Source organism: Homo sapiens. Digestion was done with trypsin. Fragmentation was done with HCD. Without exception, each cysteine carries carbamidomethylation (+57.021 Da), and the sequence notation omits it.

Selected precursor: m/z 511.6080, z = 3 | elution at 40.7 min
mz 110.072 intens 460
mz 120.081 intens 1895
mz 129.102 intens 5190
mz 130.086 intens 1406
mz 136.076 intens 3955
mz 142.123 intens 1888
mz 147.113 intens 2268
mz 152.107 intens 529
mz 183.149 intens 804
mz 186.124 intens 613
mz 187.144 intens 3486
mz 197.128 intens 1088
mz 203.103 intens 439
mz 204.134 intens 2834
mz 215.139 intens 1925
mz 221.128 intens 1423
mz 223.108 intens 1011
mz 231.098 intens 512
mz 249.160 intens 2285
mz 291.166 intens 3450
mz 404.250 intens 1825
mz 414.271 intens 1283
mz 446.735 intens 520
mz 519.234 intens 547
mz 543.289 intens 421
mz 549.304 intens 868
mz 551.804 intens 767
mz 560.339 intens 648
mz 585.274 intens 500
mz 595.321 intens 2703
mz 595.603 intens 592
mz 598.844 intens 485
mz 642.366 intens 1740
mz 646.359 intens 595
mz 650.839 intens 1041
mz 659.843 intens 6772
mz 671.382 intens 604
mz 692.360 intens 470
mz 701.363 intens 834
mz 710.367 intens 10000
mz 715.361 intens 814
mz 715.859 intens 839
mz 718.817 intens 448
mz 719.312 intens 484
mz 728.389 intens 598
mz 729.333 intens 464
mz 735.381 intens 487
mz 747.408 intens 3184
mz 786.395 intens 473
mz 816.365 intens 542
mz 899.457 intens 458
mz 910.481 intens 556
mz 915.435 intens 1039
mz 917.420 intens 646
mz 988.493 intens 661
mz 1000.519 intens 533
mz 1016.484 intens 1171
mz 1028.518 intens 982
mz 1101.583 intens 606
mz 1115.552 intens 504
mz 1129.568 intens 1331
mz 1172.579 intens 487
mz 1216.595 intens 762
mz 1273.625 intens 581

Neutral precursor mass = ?
Computed: 1531.802 Da. Method: (m/z − 1.00728) × 3.

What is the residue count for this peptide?
A total of 15 residues.

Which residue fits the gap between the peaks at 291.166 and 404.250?
The residue matching the gap of 113.084 is leucine or isoleucine (L/I), residue mass 113.084.

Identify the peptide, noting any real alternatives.
ITESPRASMGVLSGK
ID confidence: very strong

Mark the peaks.
147.113 -> y1+ | 204.134 -> y2+ | 291.166 -> y3+ | 404.250 -> y4+ | 560.339 -> y6+ | 551.804 -> y11++ | 595.321 -> y12++ | 659.843 -> y13++ | 710.367 -> y14++ | 215.139 -> b2+ | 1129.568 -> b11+ | 129.102 -> y1-H2O+ | 130.086 -> y1-NH3+ | 186.124 -> y2-H2O+ | 543.289 -> y11-NH3++ | 650.839 -> y13-H2O++ | 701.363 -> y14-H2O++ | 197.128 -> b2-H2O+ | 187.144 -> a2+ | 203.103 -> int(TE-CO) | 231.098 -> int(TE)

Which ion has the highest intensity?
m/z 710.367: y14++, the last 14 residues (TESPRASMGVLSGK), charge 2+.